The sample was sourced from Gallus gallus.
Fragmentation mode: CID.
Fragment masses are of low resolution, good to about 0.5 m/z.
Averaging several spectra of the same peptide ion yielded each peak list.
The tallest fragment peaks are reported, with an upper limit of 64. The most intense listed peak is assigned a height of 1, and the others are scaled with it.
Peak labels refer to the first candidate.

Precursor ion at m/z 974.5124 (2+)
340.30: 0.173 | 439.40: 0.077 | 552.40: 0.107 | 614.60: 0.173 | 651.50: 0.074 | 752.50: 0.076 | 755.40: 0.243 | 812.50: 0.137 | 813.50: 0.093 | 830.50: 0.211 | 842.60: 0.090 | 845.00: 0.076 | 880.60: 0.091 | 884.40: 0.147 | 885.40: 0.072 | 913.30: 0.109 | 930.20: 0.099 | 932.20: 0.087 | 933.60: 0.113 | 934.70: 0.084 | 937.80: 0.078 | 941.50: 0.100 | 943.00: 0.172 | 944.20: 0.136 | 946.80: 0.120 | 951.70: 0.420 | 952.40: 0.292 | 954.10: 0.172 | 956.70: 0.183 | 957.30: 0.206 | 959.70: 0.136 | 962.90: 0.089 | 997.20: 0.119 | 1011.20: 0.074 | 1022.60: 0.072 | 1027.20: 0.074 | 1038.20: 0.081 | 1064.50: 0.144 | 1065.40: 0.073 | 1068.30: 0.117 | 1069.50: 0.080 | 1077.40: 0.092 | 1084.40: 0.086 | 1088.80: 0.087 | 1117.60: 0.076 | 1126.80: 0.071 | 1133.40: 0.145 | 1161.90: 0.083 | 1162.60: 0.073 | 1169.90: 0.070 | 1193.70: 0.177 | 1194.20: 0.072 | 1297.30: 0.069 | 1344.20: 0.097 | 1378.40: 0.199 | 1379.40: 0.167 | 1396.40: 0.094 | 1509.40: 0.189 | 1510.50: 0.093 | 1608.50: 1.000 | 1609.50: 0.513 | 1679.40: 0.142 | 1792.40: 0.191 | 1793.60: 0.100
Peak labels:
340.30  y3 +ALH
439.40  y4 +V
552.40  y5 +L
651.50  y6 +V
752.50  y7 +T
880.60  y8 +Q
951.70  y9 +A
1064.50  y10 +I
1193.70  y11 +E
755.40  b6
884.40  b7 +E
997.20  b8 +I
1068.30  b9 +A
1297.30  b11 +QT
1396.40  b12 +V
1608.50  b14 +LV
885.40  b7 iso1
1065.40  y10 iso1
1069.50  b9 iso1
1609.50  b14 iso1
Possible sequences: {"Q[Gln->pyro-Glu]ELTNWEIAQTVLVALH": "near certain"}
Mods: cyclisation to pyroglutamate on Q1
Chemical formula: C89H138N22O27
Intensity explained: 42%
Bond coverage: 9 of 16
Source protein: Vitellogenin-1 (VTG1, P87498)
Order taken from the database: Q1-W6, A15-H17